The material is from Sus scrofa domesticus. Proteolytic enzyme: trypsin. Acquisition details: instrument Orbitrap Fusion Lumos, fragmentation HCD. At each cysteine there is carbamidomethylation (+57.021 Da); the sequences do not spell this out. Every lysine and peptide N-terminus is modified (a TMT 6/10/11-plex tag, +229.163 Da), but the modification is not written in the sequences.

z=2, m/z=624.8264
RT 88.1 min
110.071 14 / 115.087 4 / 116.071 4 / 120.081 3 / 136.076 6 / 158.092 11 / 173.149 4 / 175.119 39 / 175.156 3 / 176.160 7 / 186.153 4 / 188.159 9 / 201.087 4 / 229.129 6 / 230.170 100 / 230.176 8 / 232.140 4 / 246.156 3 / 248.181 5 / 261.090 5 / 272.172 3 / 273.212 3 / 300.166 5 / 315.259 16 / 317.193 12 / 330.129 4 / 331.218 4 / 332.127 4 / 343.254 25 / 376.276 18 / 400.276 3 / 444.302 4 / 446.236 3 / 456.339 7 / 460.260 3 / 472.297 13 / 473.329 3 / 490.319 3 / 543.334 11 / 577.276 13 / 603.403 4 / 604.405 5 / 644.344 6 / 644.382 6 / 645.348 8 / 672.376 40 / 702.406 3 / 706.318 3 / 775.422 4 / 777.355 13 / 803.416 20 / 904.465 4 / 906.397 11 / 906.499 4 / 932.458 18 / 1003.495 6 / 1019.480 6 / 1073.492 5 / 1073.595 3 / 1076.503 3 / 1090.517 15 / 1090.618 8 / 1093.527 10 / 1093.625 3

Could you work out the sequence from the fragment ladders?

Precursor m/z 624.8264, charge 2+, neutral mass 1247.638 Da.

Stepping through the y ions from the C-terminus, beginning from water plus a proton (19.018):
y1 175.119: +156.101 = R
y2 246.156: +71.037 = A
y3 317.193: +71.037 = A
y4 446.236: +129.043 = E
y5 577.276: +131.040 = M
y6 706.318: +129.042 = E
y7 777.355: +71.037 = A
y8 906.397: +129.042 = E
Remainder from the last y ion to MH+: 342.25 = L/I with the terminal +229.16

b ions: N-terminus first, starting mass one proton (1.007):
b1 343.254: +342.247 = L/I with the terminal +229.16
b2 472.297: +129.043 = E
b3 543.334: +71.037 = A
b4 672.376: +129.042 = E
b5 803.416: +131.040 = M
b6 932.458: +129.042 = E
b7 1003.495: +71.037 = A
Step from the final b ion to the whole peptide (MH+ - H2O): 227.14 = a gap, perhaps A + R, or L/I + N, or Q + V

The matched sequence, LEAEMEAAR, has a theoretical mass of 1247.638 Da. These steps cannot tell L from I.

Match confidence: high, 99%
Identified fragments: [(230.17, "tag ion"), (672.38, "b4+"), (175.12, "y1+"), (343.25, "b1+"), (803.42, "b5+"), (932.46, "b6+"), (315.26, "a1+"), (777.36, "y7+"), (472.30, "b2+"), (577.28, "y5+"), (317.19, "y3+"), (158.09, "y1-NH3+"), (906.40, "y8+"), (543.33, "b3+"), (644.38, "a4+"), (229.13, "y2-NH3+"), (1003.50, "b7+"), (261.09, "internal-EM"), (300.17, "y3-NH3+"), (904.47, "a6+"), (330.13, "internal-EAE"), (775.42, "a5+"), (201.09, "internal-EA"), (444.30, "a2+"), (332.13, "internal-AEM"), (246.16, "y2+"), (446.24, "y4+"), (706.32, "y6+")]